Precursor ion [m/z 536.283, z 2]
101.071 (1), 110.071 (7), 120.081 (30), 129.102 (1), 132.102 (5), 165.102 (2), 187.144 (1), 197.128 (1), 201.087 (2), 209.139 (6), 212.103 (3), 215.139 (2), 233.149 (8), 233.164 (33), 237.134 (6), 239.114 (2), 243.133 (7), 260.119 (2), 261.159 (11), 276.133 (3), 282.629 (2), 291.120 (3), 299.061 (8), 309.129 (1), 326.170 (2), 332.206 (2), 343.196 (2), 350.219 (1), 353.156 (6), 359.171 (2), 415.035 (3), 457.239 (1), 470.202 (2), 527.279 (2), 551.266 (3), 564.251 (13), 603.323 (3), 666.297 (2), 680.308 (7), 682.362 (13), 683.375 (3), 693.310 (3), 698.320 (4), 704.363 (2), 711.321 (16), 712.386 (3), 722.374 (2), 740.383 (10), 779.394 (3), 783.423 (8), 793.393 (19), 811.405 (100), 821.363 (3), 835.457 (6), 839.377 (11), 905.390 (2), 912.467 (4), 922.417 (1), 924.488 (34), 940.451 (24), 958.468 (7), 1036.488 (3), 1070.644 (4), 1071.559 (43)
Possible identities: {"FLEGRHAEL": "99%"}
Mods: none
Calculated mass: 1070.5509 Da
Bond coverage: 6 of 8
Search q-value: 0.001
Assignments: 110.071 [immonium H], 120.081 [immonium F], 132.102 [y_1], 201.087 [int AE], 233.164 [a_2], 243.133 [y_2-H2O], 261.159 [b_2], 527.279 [parent-H2O²⁺], 603.323 [b_5], 682.362 [y_6], 712.386 [a_6], 722.374 [b_6-H2O], 740.383 [b_6], 793.393 [y_7-H2O], 924.488 [y_8], 1071.559 [parent]

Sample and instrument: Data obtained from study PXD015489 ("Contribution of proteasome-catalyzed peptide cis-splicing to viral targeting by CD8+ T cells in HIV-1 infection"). The material is from Homo sapiens. Recorded for this sample: strain: CD4.221 HLA-C*03:03 transfectant; material: B cell line cells; treatment: HIV-1 NL4-3 infection; extract: HLA class I-bound peptides (W6/32 immunoprecipitation). Digestion enzyme: none used. Instrument: Orbitrap Fusion Lumos.